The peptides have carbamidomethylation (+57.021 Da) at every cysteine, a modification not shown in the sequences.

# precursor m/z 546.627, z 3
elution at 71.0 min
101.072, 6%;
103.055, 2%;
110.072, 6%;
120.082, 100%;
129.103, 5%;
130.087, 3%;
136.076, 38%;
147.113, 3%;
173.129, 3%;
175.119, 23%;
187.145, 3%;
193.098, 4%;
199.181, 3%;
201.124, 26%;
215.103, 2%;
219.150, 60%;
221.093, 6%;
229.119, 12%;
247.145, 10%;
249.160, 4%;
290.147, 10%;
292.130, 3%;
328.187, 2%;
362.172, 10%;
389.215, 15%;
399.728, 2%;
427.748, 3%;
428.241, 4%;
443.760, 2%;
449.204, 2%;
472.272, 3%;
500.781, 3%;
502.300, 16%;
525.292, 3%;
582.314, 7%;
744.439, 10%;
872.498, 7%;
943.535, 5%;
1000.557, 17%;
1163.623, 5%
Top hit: FVDLYGAQK[+114.0429]IVDR (confidence 99%)
Mods: a diglycine remnant of ubiquitin on K9
Elemental formula: C74H116N20O22
Cleavages seen: 11 of 12
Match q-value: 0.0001
From protein: Trifunctional enzyme subunit alpha, mitochondrial (HADHA, P40939)
Residues: 720-732
Protein's organism: Homo sapiens
Precursor neutral mass: 1636.859 Da
Fragment matches: 175.119: y1+; 290.147: y2+; 389.215: y3+; 502.300: y4+; 744.439: y5+; 872.498: y6+; 943.535: y7+; 472.272: y7++; 1000.557: y8+; 500.781: y8++; 1163.623: y9+; 582.314: y9++; 247.145: b2+; 362.172: b3+; 427.748: y6-H2O++; 428.241: y6-NH3++; 219.150: a2+; 193.098: int(YG-CO); 201.124: int(DL-CO); 215.103: int(VD); 221.093: int(YG); 229.119: int(DL); 292.130: int(YGA); 328.187: int(VDL); 449.204: int(DLYG); 101.072: immonium Q; 120.082: immonium F; 136.076: immonium Y

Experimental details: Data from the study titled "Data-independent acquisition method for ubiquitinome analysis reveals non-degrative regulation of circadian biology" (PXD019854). Organism of origin: Homo sapiens. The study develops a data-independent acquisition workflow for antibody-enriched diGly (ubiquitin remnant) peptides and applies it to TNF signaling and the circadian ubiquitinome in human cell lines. Conditions of this sample: strain: U2OS; material: cells; treatment: MG132 (proteasome inhibitor); dose: 10 µM; time: 4 h; medium: DMEM with 10% fetal bovine serum; extract: diGly (K-ε-GG) antibody enrichment; fraction: pool P1. Proteins were digested with trypsin. Instrument used: Q Exactive. Fragmentation used: HCD.